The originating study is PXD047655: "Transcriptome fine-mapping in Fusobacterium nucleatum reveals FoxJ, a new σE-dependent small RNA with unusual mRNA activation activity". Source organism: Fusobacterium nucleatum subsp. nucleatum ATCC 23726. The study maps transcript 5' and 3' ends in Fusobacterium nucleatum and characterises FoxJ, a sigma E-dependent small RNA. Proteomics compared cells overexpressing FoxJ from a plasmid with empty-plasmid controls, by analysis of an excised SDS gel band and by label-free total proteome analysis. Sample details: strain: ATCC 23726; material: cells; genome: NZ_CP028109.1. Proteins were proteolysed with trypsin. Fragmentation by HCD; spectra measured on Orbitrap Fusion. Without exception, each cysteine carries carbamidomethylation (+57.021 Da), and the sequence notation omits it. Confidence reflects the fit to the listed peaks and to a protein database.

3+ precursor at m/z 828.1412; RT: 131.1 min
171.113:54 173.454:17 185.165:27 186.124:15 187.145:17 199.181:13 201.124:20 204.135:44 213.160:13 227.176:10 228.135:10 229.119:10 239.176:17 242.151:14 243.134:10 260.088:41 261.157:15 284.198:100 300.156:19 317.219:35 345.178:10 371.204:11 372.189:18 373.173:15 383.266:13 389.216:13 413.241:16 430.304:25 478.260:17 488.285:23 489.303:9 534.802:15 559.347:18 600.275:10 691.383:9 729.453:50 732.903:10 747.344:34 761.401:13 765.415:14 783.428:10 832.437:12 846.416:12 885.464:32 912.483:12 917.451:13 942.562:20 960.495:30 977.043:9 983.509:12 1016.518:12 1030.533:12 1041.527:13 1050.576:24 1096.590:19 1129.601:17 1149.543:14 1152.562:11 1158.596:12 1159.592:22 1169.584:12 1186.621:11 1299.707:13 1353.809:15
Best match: GILVFAEQRDGILQNVGLELLGK
Est. probability: 0.99
Competing matches: none close
PTMs: none
Monoisotopic mass: 2481.3955 Da
Mass error: +2.5 ppm
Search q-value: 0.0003
Observed mass: 2481.402 Da
Fragment annotation:
m/z 171.11: b2
m/z 186.12: y2-18
m/z 204.14: y2
m/z 284.20: b3
m/z 300.16: GLE internal
m/z 317.22: y3
m/z 383.27: b4
m/z 413.24: GLEL internal
m/z 430.30: y4
m/z 559.35: y5
m/z 729.45: y7
m/z 942.56: y9
m/z 977.04: y18^2
m/z 1050.58: y19^2
m/z 1129.60: b10
m/z 1186.62: b11
m/z 1299.71: b12
m/z 1353.81: y13